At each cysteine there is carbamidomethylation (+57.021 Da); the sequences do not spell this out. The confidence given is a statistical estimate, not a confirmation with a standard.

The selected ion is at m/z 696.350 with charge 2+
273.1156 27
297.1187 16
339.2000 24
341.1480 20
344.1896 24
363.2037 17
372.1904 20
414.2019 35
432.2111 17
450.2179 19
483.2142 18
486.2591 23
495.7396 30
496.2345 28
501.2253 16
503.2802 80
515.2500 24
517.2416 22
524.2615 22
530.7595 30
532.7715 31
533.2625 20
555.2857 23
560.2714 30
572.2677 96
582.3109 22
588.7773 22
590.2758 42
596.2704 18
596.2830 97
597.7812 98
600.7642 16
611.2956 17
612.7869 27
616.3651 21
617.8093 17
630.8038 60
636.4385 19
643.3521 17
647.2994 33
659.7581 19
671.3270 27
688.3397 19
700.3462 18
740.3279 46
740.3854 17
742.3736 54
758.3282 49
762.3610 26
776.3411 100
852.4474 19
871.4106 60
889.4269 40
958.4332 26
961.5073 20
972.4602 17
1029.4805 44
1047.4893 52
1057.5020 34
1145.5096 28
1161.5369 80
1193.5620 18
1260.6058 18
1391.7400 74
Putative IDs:
1. TTTQSAGEITGNVL (prob. 99%)
Calculated mass: 1390.6940 Da | Intensity explained: 39% | Bonds covered: 8 of 13 | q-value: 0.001 | Precursor neutral mass: 1390.685 Da | Order not shown by the fragments: T1-Q4, S5-A6, T10-G11
Explained peaks: 372.1904: internal-TGNV, 414.2019: b_4-H2O, 432.2111: b_4, 486.2591: y_5-NH3, 501.2253: b_5-H2O, 503.2802: y_5, 572.2677: b_6-H2O, 590.2758: b_6, 616.3651: y_6, 647.2994: b_7, 758.3282: b_8-H2O, 776.3411: b_8, 871.4106: b_9-H2O, 889.4269: b_9, 972.4602: b_10-H2O, 1029.4805: b_11-H2O, 1047.4893: b_11, 1161.5369: b_12, 1260.6058: b_13

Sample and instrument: Biological source: Caulobacter vibrioides NA1000. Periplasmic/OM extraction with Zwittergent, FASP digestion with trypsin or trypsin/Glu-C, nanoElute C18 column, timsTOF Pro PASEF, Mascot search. Proteolytic enzyme: trypsin. Data acquired on timsTOF Pro.